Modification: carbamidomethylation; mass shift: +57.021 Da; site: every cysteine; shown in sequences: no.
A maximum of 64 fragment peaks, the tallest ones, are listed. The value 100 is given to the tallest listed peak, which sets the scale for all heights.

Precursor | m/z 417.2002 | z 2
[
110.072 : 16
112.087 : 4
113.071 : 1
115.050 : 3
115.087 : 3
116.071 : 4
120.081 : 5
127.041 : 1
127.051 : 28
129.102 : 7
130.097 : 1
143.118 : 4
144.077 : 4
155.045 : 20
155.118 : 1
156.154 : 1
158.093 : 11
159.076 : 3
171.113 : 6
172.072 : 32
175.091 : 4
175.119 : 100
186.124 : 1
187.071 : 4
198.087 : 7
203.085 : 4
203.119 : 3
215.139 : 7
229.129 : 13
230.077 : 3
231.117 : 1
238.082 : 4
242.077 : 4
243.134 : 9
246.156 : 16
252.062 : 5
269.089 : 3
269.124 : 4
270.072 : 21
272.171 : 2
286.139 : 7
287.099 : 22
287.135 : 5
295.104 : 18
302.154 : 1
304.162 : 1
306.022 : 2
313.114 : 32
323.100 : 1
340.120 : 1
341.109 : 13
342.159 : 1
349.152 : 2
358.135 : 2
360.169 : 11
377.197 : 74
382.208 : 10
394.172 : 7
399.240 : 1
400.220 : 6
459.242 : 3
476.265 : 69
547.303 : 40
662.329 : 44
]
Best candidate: GNDAVMAR
P(correct): 99%
Modified residues: none; Bond coverage: 6 of 7; Order not shown by the fragments: G1-N2
Peak identities:
[
110.072 : 16 (unknown)
112.087 : 4 (immonium R-NH3)
113.071 : 1 (unknown)
115.050 : 3 (unknown)
115.087 : 3 (unknown)
116.071 : 4 (unknown)
120.081 : 5 (unknown)
127.041 : 1 (unknown)
127.051 : 28 (unknown)
129.102 : 7 (unknown)
130.097 : 1 (unknown)
143.118 : 4 (internal-AV-CO)
144.077 : 4 (a2)
155.045 : 20 (b2-NH3)
155.118 : 1 (unknown)
156.154 : 1 (unknown)
158.093 : 11 (y1-NH3)
159.076 : 3 (internal-DA-CO)
171.113 : 6 (internal-AV)
172.072 : 32 (b2)
175.091 : 4 (internal-MA-CO)
175.119 : 100 (y1)
186.124 : 1 (unknown)
187.071 : 4 (internal-DA)
198.087 : 7 (unknown)
203.085 : 4 (internal-MA)
203.119 : 3 (internal-VM-CO)
215.139 : 7 (unknown)
229.129 : 13 (y2-NH3)
230.077 : 3 (internal-ND)
231.117 : 1 (internal-VM)
238.082 : 4 (unknown)
242.077 : 4 (unknown)
243.134 : 9 (unknown)
246.156 : 16 (y2)
252.062 : 5 (unknown)
269.089 : 3 (b3-H2O)
269.124 : 4 (unknown)
270.072 : 21 (b3-NH3)
272.171 : 2 (unknown)
286.139 : 7 (internal-DAV)
287.099 : 22 (b3)
287.135 : 5 (unknown)
295.104 : 18 (unknown)
302.154 : 1 (internal-AVM)
304.162 : 1 (unknown)
306.022 : 2 (unknown)
313.114 : 32 (unknown)
323.100 : 1 (unknown)
340.120 : 1 (unknown)
341.109 : 13 (b4-NH3)
342.159 : 1 (unknown)
349.152 : 2 (unknown)
358.135 : 2 (b4)
360.169 : 11 (y3-NH3)
377.197 : 74 (y3)
382.208 : 10 (unknown)
394.172 : 7 (unknown)
399.240 : 1 (unknown)
400.220 : 6 (unknown)
459.242 : 3 (y4-NH3)
476.265 : 69 (y4)
547.303 : 40 (y5)
662.329 : 44 (y6)
]

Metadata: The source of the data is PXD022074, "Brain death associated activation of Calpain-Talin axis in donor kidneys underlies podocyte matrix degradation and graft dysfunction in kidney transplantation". The biological material was derived from Homo sapiens. The sample: run type: fraction series; material: kidney cortex biopsy, pooled; fraction: gel slice 08. Digestion was done with trypsin. The instrument in this experiment was Q Exactive HF.